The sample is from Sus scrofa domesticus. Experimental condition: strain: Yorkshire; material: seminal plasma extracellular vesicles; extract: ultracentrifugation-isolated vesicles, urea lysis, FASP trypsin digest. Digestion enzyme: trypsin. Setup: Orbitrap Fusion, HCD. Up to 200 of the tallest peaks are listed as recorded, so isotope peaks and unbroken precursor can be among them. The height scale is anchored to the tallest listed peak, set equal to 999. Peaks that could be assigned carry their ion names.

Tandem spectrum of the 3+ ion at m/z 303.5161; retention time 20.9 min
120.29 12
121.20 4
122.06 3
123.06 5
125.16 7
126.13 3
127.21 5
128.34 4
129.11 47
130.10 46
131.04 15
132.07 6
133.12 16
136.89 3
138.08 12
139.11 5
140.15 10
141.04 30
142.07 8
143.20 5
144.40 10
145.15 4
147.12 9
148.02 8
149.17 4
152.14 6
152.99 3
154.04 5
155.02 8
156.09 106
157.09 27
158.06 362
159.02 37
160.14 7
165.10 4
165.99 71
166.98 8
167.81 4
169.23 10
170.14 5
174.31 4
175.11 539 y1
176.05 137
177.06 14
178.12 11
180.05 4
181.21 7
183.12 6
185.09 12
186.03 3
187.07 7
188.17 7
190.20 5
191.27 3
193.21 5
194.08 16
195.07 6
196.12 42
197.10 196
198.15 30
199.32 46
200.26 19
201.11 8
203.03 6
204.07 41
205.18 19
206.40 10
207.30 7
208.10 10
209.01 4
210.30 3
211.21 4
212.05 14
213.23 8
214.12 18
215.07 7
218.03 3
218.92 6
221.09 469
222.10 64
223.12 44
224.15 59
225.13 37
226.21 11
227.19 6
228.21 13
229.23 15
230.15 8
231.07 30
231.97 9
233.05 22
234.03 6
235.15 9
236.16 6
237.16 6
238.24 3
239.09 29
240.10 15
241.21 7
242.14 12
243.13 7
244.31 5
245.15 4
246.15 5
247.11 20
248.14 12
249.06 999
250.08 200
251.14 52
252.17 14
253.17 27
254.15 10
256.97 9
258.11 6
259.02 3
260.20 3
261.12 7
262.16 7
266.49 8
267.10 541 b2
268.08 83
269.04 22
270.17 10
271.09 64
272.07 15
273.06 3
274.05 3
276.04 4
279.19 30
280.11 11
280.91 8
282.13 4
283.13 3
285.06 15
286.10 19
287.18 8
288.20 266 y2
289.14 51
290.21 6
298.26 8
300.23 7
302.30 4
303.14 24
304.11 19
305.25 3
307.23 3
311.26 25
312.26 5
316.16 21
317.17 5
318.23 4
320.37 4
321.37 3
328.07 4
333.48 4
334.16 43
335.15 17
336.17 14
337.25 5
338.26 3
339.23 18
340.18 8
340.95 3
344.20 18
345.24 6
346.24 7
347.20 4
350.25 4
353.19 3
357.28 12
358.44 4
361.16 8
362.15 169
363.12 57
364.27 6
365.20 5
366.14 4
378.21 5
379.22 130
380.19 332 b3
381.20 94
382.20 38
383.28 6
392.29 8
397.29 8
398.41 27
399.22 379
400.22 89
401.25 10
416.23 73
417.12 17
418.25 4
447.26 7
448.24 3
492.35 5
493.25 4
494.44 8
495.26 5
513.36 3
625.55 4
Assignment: EHLIQLR (confidence 90%)
Chemical formula: C40H69N13O11
Calculated monoisotopic mass: 907.5240 Da
From protein: TBC1 domain family member 10A (TBC1D10A, A0A8D1QZX2)
Observed mass: 907.526 Da
Order not fixed by the main ion series: E1-H2, I4-Q5